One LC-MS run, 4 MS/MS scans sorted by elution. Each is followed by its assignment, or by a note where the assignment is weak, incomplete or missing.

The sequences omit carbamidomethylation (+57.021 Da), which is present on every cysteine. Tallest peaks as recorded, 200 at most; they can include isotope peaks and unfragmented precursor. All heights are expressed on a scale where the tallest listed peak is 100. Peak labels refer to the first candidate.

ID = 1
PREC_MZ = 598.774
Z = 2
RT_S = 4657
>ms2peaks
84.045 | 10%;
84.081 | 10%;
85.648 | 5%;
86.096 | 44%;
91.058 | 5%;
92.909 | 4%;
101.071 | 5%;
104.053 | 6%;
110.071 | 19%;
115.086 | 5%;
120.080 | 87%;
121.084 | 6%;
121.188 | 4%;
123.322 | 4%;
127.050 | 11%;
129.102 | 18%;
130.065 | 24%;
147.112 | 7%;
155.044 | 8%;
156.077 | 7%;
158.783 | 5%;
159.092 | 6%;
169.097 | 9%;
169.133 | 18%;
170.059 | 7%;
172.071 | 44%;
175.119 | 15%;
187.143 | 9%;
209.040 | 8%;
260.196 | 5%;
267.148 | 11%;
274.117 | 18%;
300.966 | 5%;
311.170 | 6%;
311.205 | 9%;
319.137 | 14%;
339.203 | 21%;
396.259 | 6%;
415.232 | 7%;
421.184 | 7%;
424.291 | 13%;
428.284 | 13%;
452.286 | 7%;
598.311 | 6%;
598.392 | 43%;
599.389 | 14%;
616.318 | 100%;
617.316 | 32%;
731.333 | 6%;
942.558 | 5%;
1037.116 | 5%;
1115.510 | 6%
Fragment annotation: no assignments
Sequence: none found

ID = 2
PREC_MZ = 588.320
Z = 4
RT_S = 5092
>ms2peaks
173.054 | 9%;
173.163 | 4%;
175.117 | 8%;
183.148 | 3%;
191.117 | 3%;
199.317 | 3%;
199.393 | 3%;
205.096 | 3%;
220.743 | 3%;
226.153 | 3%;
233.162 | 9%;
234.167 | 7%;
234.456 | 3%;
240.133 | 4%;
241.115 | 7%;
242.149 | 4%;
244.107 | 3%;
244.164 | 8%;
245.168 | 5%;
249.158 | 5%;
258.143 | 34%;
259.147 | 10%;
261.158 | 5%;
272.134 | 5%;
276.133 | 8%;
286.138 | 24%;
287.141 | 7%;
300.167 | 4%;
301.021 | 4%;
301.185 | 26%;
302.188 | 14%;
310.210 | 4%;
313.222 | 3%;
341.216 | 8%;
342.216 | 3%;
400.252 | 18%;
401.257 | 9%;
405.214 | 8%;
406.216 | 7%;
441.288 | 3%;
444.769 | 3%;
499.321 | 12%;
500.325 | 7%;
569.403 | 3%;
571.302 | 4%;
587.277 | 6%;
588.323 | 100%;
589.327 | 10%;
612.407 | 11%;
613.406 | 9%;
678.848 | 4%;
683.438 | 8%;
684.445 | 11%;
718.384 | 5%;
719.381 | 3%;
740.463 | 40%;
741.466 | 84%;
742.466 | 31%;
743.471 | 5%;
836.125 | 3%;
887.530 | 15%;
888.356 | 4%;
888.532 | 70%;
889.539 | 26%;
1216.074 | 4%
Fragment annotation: no assignments
Sequence: no peptide assigned

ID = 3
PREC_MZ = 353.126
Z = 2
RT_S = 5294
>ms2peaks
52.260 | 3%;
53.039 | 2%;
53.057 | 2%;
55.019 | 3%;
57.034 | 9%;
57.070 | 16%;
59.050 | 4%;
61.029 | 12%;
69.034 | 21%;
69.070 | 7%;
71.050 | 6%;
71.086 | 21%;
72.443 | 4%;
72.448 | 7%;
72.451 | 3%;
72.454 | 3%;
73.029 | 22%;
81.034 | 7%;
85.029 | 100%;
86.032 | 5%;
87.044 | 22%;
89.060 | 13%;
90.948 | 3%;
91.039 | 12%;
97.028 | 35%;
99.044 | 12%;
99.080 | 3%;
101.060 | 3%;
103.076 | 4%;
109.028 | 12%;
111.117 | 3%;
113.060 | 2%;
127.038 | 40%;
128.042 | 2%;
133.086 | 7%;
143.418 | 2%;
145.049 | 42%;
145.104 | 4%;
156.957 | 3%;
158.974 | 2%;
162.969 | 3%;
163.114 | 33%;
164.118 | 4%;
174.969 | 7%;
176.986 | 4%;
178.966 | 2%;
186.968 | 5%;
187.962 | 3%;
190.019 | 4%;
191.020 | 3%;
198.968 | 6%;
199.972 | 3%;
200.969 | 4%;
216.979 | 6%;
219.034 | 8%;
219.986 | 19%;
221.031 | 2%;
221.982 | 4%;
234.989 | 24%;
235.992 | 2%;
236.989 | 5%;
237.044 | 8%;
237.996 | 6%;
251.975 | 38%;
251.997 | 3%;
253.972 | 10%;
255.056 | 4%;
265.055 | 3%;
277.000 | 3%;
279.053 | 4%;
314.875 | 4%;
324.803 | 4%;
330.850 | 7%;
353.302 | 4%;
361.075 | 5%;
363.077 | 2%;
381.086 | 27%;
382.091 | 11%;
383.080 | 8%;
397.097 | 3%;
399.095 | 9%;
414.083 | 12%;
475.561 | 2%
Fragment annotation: no assignments
Sequence: none found

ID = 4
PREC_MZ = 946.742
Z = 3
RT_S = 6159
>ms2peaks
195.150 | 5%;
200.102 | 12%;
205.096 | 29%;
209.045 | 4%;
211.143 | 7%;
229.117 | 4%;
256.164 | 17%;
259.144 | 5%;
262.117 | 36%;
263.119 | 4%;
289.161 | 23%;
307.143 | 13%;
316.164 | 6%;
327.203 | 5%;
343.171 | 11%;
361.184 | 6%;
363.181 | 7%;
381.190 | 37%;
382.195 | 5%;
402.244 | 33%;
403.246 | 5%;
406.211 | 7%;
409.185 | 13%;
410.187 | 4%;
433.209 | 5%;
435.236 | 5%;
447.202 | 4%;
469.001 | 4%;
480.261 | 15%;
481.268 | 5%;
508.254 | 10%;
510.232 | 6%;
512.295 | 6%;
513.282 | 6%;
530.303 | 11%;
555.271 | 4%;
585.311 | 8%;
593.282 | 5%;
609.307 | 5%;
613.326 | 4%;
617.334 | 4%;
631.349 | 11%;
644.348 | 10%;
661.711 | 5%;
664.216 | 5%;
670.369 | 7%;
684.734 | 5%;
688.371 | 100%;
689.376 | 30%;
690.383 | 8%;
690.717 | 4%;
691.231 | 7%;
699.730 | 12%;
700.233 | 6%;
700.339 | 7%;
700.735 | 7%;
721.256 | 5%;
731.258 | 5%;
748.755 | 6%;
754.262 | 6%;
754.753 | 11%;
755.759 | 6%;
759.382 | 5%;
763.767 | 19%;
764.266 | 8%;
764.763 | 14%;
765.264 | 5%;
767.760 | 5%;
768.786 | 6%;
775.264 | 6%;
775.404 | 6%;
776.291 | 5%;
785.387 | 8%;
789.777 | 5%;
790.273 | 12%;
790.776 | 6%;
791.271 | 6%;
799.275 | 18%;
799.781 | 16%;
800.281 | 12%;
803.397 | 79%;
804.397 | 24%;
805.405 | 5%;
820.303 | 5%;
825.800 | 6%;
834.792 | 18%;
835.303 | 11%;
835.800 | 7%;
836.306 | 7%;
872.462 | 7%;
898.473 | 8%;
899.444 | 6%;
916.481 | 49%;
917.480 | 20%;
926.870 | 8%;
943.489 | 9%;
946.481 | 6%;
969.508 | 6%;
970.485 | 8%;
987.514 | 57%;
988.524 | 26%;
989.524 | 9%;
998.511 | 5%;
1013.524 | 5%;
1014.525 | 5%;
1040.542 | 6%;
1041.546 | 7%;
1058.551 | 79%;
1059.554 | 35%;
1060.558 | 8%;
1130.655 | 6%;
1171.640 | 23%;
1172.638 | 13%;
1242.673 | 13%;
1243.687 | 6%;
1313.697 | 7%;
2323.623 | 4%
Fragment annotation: no assignments
Sequence: unidentified

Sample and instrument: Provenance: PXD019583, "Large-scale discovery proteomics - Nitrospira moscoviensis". The origin of the sample is Nitrospira moscoviensis. Conditions of this sample: run type: fraction series; strain: M-1; genome: NZ_CP011801.1; material: cells; medium: NOB mineral salts medium with nitrite; setting: membrane bioreactor, steady state; extract: soluble protein fraction, high pH reversed-phase fractionated; fraction: high pH fraction 7. The proteins had been digested by trypsin. Spectrometer: Q Exactive.